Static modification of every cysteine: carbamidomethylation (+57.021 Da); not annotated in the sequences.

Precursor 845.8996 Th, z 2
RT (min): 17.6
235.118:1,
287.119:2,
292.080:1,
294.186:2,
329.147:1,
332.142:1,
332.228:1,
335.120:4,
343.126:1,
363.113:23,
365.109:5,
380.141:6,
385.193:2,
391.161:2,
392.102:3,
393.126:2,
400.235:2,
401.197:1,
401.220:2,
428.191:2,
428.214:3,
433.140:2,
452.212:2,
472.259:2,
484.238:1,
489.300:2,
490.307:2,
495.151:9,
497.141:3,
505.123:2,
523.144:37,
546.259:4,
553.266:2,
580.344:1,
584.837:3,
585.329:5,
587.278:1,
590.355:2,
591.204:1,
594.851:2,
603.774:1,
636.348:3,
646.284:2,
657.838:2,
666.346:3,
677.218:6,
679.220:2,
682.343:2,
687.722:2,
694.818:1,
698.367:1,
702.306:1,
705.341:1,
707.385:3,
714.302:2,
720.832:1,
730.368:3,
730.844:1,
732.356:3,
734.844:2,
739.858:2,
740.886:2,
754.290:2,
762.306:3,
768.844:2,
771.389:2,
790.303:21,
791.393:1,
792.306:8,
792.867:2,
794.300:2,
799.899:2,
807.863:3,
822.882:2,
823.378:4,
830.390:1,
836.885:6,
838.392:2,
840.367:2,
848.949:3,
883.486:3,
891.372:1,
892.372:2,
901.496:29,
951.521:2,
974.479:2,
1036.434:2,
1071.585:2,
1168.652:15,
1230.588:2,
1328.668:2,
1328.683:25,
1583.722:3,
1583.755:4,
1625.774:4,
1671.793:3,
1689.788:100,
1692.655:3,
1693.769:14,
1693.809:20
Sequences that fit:
1. CAMCPGLPVDTASIAK, probability 99%
Modifications: only the fixed ones
Formula: C70H119N19O23S3
Monoisotopic mass: 1689.7888 Da
Bonds covered: 8 of 15
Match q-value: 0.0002
Protein's organism: Akkermansia muciniphila
Precursor neutral mass: 1689.785 Da
Termini: one end was not made by the enzyme
Order not shown by the fragments: C1-A2, P8-D10, A12-K16
Assignments: 335.120 is a3 | 363.113 is b3 | 428.191 is int(CPGL) | 484.238 is int(PVDTA) | 489.300 is y5 | 495.151 is a4 | 523.144 is b4 | 584.837 is y12 2+ | 590.355 is y6 | 677.218 is b6 | 730.368 is y14 2+ | 762.306 is a7 | 790.303 is b7 | 836.885 is prec-H2O 2+ | 883.486 is y9-H2O | 901.496 is y9 | 1071.585 is y11 | 1168.652 is y12 | 1328.683 is y13

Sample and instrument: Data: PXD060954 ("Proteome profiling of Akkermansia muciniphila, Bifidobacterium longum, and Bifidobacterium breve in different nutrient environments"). Material from Akkermansia muciniphila ATCC BAA-835 was analysed. Sample details: strain: ATCC BAA-835; treatment: monoculture; medium: BHI base medium; material: cell pellet; time: 24 h. The proteins were cleaved with trypsin. Spectra were acquired on timsTOF Pro.